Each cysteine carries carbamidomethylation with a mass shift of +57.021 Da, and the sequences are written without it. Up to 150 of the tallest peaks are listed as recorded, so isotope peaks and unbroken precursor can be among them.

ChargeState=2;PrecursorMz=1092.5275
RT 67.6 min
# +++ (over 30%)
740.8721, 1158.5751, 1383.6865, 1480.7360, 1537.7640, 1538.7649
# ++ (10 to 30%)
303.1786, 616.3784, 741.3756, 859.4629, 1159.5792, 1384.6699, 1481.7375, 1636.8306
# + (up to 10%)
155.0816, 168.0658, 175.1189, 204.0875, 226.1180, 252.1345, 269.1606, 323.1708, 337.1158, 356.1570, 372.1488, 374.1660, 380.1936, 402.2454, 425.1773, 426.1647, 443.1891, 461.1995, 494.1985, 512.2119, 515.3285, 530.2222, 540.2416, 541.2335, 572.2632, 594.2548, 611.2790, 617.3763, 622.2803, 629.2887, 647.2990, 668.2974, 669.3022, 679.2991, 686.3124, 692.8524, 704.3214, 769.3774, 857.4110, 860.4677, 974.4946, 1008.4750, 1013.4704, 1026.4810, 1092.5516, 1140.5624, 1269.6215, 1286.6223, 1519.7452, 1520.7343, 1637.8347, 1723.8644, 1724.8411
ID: SSGTGASVGPPQPSDQDTLVQR
Estimated probability: 0.99
Modifications: none
Formula: C89H146N28O36
Precursor mass error: -2.3 ppm
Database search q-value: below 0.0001
Protein: PDZ and LIM domain protein 5 (Pdlim5, Q8CI51)
Residues whose order the peaks leave open: S1-A6, P13-S14, Q16-D17
Annotation: 155.08 -> int. GP | 175.12 -> y1 | 226.12 -> int. PQ | 252.13 -> int. GPP | 303.18 -> y2 | 323.17 -> int. PPQ | 372.15 -> b5-H2O | 380.19 -> int. GPPQ | 402.25 -> y3 | 443.19 -> b6-H2O | 461.20 -> b6 | 515.33 -> y4 | 530.22 -> b7-H2O | 616.38 -> y5 | 617.38 -> y5 iso1 | 622.28 -> int. PPQPSD | 629.29 -> b8-H2O | 647.30 -> b8 | 686.31 -> b9-H2O | 704.32 -> b9 | 740.87 -> y13^2 | 741.38 -> y13^2 iso1 | 769.38 -> y14^2 | 859.46 -> y7 | 860.47 -> y7 iso1 | 974.49 -> y8 | 1008.48 -> b12-H2O | 1026.48 -> b12 | 1140.56 -> y10-H2O | 1158.58 -> y10 | 1159.58 -> y10 iso1 | 1286.62 -> y11 | 1383.69 -> y12 | 1480.74 -> y13 | 1481.74 -> y13 iso1 | 1519.75 -> y14-H2O | 1520.73 -> y14-NH3 | 1537.76 -> y14 | 1538.76 -> y14 iso1 | 1636.83 -> y15 | 1637.83 -> y15 iso1 | 1723.86 -> y16

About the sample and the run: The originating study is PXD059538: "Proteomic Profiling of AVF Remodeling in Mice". The origin of the sample is Mus musculus. Recorded for this sample: material: inferior vena cava tissue; time: postoperative day 7. Proteolysis: trypsin. Acquired on Q Exactive HF.